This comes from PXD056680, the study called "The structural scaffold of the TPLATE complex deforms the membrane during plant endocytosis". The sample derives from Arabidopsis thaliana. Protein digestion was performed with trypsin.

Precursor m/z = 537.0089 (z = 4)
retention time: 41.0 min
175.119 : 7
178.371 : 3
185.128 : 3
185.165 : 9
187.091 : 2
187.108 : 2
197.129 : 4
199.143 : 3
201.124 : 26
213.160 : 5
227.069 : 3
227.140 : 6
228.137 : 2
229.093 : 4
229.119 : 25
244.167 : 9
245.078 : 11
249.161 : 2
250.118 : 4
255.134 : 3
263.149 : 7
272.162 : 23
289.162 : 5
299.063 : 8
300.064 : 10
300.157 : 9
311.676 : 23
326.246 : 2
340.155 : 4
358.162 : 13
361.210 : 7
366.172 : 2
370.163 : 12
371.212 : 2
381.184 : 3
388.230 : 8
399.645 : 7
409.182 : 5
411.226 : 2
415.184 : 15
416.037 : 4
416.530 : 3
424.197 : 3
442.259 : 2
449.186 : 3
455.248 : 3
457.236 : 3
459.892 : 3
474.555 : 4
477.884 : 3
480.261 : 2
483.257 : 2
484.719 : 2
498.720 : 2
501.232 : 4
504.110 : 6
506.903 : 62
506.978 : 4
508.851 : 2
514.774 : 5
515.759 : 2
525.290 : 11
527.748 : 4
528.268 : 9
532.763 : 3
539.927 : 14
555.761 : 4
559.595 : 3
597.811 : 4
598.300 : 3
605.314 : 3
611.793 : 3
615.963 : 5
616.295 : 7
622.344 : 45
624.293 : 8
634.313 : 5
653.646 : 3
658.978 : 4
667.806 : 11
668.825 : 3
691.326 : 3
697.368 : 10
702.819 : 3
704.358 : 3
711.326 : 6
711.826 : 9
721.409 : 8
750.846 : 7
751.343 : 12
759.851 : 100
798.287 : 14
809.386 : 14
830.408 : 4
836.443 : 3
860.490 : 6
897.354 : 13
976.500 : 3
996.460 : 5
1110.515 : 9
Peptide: (cam)-LEDIVPSSHNC(cam)DVPHVNR
Match confidence: likely
Other candidates: LE(cam)DIVPSSHNC(cam)DVPHVNR [long shot]
Neutral mass: 2144.006 Da
Identified fragments (best match): 175.12 (y1), 289.16 (y2), 388.23 (y3), 525.29 (y4), 263.15 (y4²⁺), 622.34 (y5), 311.68 (y5²⁺), 721.41 (y6), 361.21 (y6²⁺), 836.44 (y7), 1110.52 (y9), 555.76 (y9²⁺), 624.29 (y10²⁺), 416.53 (y10³⁺), 667.81 (y11²⁺), 711.33 (y12²⁺), 474.56 (y12³⁺), 759.85 (y13²⁺), 506.90 (y13³⁺), 809.39 (y14²⁺), 539.93 (y14³⁺), 615.96 (y16³⁺), 658.98 (y17³⁺), 300.16 (b2), 415.18 (b3), 528.27 (b4), 605.31 (y5-NH3), 750.85 (y13-H2O²⁺), 751.34 (y13-NH3²⁺), 272.16 (a2), 185.17 (internal-IV-CO), 197.13 (internal-VP), 201.12 (internal-DI-CO), 213.16 (internal-IV), 227.07 (internal-ED-H2O), 229.12 (internal-DI), 245.08 (internal-ED), 340.16 (internal-EDI-H2O), 358.16 (internal-EDI), 409.18 (internal-PSSH), 616.30 (y16³⁺ 13C), 711.83 (y12²⁺ 13C)